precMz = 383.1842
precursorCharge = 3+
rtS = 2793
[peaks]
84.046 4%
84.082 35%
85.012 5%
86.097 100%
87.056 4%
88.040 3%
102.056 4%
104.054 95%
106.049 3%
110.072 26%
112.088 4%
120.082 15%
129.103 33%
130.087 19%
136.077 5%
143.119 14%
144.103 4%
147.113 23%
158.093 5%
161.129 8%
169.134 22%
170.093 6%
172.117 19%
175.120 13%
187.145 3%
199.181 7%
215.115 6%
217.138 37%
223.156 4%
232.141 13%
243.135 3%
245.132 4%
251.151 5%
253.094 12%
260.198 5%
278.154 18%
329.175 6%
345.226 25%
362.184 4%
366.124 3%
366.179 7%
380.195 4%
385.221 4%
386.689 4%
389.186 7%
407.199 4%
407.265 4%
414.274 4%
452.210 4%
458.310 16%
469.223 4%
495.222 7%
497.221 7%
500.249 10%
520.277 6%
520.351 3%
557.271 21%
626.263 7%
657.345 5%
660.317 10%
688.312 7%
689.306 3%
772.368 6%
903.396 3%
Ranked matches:
1) MLMDHIEMK (99%)
PTMs: none | Formula: C48H82N12O14S3 | Monoisotopic mass: 1146.5236 Da | Bonds covered: 7 of 8 | Source protein: Carbon monoxide dehydrogenase (acsA, Q1PYY8) | Protein positions: 612-620 | Organism: Kuenenia stuttgartiensis | Observed mass: 1146.531 Da
Matched peaks:
86.097 imm. L/I
104.054 imm. M
217.138 a2
84.082 imm. K-NH3
129.103 y1-H2O
110.072 imm. H
147.113 y1
130.087 y1-NH3
278.154 y2
253.094 int DH
495.222 int DHIE
366.179 int DHI
497.221 int LMDH
389.186 y3-H2O
772.368 y6
329.175 y5++
520.277 y4
251.151 int HI
657.345 y5
407.199 y3
452.210 y7++
245.132 b2
386.689 y6++
84.046 imm. E-H2O
223.156 int HI-CO
380.195 int HIE
362.184 int HIE-H2O
102.056 imm. E
243.135 int IE
88.040 imm. D

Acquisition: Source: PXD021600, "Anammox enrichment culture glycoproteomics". Species in the dataset: Candidatus Kuenenia stuttgartensis and Candidatus Brocadia sapporoensis. The sample: material: enrichment culture biomass. Enzymatic digestion was performed using trypsin. Fragmentation: HCD; instrument: Q Exactive.